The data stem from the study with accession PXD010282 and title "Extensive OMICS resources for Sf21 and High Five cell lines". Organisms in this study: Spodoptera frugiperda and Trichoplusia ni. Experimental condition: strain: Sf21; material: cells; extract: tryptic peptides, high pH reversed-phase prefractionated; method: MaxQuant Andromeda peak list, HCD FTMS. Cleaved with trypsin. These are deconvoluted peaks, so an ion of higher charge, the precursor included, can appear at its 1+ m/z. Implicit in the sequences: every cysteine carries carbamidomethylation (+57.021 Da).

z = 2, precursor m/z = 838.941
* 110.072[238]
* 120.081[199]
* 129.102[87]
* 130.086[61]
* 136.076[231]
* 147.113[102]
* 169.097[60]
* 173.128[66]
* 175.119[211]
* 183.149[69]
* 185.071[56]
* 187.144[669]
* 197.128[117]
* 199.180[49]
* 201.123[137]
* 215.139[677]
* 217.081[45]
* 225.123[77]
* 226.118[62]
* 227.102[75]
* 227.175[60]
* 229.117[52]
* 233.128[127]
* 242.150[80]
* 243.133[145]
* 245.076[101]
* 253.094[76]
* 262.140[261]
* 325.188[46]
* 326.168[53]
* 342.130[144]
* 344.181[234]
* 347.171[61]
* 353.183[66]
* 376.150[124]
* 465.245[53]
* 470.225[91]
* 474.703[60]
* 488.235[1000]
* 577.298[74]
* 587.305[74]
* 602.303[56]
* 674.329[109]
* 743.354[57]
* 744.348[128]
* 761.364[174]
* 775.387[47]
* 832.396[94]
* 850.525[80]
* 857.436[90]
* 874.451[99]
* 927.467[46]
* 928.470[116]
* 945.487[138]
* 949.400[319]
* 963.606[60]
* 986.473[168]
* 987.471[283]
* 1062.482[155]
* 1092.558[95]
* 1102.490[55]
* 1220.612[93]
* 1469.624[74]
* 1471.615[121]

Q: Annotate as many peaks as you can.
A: 147.113 (y1 +K), 262.140 (y2 +D), 488.235 (y4 +PE), 587.305 (y5 +V), 674.329 (y6 +S), 761.364 (y7 +S), 874.451 (y8 +I), 945.487 (y9 +A), 1092.558 (y10 +F), 1220.612 (y12 +GA), 215.139 (b2 +TL), 344.181 (b3 +E), 129.102 (y1-H2O), 130.086 (y1-NH3), 470.225 (y4-H2O), 743.354 (y7-H2O), 744.348 (y7-NH3), 928.470 (y9-NH3), 602.303 (y12-NH3^2), 197.128 (b2-H2O), 326.168 (b3-H2O), 187.144 (a2), 173.128 (int. IS-CO), 201.123 (int. IS), 217.081 (int. ED-CO), 225.123 (int. LE-H2O), 227.102 (int. PE), 242.150 (int. LGA), 243.133 (int. LE), 245.076 (int. ED), 342.130 (int. PED), 347.171 (int. GAFA), 120.081 (F immonium)

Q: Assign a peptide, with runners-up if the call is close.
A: TLELGAFAISSVPEDK (very strong, 99%)